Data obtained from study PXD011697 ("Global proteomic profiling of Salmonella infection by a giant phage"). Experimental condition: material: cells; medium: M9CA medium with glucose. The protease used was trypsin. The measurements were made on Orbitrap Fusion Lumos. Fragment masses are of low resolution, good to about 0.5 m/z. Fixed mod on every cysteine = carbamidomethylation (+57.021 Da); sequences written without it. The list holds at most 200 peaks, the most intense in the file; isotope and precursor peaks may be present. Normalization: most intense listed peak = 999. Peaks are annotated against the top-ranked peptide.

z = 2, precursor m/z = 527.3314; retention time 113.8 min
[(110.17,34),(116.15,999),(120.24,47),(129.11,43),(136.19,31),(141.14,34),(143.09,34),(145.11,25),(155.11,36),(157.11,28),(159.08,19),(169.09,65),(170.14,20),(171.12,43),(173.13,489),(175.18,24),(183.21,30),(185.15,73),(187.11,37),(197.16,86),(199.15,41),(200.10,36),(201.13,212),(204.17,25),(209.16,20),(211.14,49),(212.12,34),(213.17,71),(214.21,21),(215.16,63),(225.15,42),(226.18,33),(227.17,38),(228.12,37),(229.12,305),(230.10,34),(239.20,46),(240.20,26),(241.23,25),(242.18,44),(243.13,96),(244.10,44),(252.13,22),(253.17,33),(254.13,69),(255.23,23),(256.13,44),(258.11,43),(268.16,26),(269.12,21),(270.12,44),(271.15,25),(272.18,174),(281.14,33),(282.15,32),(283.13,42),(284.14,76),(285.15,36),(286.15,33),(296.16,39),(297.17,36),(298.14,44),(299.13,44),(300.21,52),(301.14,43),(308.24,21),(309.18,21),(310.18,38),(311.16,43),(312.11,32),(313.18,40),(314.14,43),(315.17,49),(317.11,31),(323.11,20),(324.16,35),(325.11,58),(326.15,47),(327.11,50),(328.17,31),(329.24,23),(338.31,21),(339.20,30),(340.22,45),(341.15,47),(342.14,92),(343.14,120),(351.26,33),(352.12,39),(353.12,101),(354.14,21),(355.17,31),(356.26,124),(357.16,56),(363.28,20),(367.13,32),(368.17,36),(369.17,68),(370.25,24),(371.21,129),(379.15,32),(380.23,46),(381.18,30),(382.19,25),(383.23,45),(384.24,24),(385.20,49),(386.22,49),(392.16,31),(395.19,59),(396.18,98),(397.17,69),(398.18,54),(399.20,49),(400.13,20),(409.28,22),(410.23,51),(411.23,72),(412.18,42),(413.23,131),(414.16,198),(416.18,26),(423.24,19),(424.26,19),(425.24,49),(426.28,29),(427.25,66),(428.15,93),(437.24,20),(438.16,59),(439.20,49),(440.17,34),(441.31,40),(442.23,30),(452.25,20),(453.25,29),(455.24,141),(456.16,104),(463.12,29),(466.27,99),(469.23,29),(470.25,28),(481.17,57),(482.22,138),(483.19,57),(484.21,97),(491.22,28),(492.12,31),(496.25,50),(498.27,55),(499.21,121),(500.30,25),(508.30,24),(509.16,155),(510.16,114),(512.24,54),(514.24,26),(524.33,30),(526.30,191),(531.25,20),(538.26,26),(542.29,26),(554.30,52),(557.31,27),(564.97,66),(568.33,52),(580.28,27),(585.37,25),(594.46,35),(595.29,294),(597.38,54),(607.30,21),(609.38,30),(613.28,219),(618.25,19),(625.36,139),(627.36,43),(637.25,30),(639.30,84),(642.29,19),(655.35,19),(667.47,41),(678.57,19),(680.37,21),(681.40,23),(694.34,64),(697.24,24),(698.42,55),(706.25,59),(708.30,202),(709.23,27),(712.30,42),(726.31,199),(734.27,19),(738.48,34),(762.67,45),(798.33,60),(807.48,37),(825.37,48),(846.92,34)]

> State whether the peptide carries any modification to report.
No, nothing to report.

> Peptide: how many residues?
Residues: 10.

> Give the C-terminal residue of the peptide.
Residue: proline (P).

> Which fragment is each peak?
y(1) +P	116.15
y(2) +L	229.12
y(4) +LV	441.31
b(2) +SI	201.13
b(3) +A	272.18
b(4) +V	371.21
b(5) +L	484.21
b(6) +E	613.28
b(7) +L	726.31
y(4)-H2O	423.24
b(3)-H2O	254.13
b(4)-H2O	353.12
b(5)-H2O	466.27
b(6)-H2O	595.29
b(8)-H2O	807.48
a(2)	173.13
a(4)	343.14
b(4)-H2O isotope	354.14

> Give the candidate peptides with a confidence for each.
SIAVLELVLP
Chance of being right: 99%
Close rivals: none

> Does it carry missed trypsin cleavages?
Missed sites: 0.